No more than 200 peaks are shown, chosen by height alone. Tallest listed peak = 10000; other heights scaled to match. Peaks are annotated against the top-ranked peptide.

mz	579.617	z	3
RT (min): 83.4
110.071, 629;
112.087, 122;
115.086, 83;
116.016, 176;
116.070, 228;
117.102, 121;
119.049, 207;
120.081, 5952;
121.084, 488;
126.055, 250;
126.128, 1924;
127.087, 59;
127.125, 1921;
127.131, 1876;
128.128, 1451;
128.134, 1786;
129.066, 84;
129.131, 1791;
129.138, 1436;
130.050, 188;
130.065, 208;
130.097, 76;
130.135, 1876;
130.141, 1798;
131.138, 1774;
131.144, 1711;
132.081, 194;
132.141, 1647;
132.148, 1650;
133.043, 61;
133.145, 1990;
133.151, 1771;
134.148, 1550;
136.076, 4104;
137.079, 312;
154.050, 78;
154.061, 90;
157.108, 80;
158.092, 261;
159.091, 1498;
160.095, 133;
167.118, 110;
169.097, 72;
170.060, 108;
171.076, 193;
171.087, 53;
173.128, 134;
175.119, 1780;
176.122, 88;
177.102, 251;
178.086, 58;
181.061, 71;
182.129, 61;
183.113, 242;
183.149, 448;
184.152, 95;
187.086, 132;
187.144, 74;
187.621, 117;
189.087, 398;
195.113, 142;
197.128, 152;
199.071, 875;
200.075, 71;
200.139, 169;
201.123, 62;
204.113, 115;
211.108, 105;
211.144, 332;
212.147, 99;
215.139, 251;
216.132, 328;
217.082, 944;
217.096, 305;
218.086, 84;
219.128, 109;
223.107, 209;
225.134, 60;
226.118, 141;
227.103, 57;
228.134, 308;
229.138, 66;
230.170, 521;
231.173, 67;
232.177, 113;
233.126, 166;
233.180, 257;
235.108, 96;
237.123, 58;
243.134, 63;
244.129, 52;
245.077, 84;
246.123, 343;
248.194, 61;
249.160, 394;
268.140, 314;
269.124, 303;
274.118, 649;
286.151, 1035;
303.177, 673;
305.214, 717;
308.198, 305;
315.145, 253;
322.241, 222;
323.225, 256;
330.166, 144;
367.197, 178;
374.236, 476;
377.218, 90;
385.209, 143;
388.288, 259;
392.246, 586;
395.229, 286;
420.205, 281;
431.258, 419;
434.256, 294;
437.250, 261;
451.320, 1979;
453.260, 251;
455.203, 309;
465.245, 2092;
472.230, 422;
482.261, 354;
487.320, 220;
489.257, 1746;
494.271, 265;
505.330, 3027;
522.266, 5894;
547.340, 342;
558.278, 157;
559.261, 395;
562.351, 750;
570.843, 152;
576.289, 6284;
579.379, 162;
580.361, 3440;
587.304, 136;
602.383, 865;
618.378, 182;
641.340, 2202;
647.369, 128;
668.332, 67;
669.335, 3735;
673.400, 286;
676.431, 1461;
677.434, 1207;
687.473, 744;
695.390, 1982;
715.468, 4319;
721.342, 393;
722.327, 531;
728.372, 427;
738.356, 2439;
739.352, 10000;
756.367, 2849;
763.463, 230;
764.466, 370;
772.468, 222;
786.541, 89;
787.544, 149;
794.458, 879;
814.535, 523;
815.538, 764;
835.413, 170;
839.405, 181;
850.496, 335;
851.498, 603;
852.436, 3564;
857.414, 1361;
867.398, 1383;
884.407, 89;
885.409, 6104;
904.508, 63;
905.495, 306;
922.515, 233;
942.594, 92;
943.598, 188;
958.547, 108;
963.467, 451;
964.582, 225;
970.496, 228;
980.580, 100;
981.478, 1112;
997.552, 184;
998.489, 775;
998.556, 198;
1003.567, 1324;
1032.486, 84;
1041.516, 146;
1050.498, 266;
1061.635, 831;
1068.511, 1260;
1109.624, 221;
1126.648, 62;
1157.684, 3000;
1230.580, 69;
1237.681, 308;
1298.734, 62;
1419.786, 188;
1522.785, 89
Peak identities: y1 175.12 | y2 303.18 | y3 489.26 | y4 576.29 | y5 739.35 | y6 852.44 | y7 981.48 | y8 1068.51 | b1 465.25 | b2 522.27 | b3 669.34 | b4 756.37 | b5 885.41 | b6 998.49 | y1-H2O 157.11 | y1-NH3 158.09 | y2-NH3 286.15 | y3-NH3 472.23 | y4-H2O 558.28 | y4-NH3 559.26 | y5-H2O 721.34 | y5-NH3 722.33 | y6-NH3 835.41 | y7-H2O 963.47 | y8-H2O 1050.50 | b4-H2O 738.36 | b5-H2O 867.40 | b8-H2O 1230.58 | a1 437.25 | a2 494.27 | a3 641.34 | a4 728.37 | a5 857.41 | a6 970.50 | int(SE-CO) 189.09 | int(SE-H2O) 199.07 | int(EL-CO) 215.14 | int(SE) 217.08 | int(FS-H2O) 217.10 | int(FS) 235.11 | int(EL) 243.13 | int(SW-CO) 246.12 | int(SW) 274.12 | int(WQ) 315.15 | int(SEL) 330.17 | imm R-NH3 112.09 | imm F 120.08 | imm C(cam) 133.04 | imm Y 136.08 | imm W 159.09 | whole tag 305.21 | reporter ion 126.13 | reporter ion 127.13 | reporter ion 127.13 | reporter ion 128.13 | reporter ion 128.13 | reporter ion 129.13 | reporter ion 129.14 | reporter ion 130.14 | reporter ion 130.14 | reporter ion 131.14 | reporter ion 131.14 | reporter ion 132.14 | reporter ion 132.15 | reporter ion 133.15 | reporter ion 133.15 | reporter ion 134.15 | imm F+i 121.08 | imm Y+i 137.08 | imm W+i 160.10 | y1+i 176.12 | int(SE-H2O)+i 200.08 | int(SE)+i 218.09
Candidate: [TMTpro]-C[Carbamidomethyl]GFSELYSWQR
Estimated confidence: 99%
Mods: a TMTpro tag on the N-terminus and carbamidomethylation on C1
Formula: C72[13C]7H114N18[15N]2O22S
Matched intensity: 69%
Bonds covered: 10 of 10
Observed mass: 1735.829 Da

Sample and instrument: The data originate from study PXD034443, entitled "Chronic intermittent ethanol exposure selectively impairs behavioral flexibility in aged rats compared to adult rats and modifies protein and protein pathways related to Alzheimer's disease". Organism: Rattus norvegicus. Experimental condition: material: hippocampus; time: young adult (8 weeks old at start); tmt mix: ethanol gavage and water gavage rats; fraction: 7. The protein sample was treated with trypsin for digestion. Instrument of acquisition: Q Exactive HF.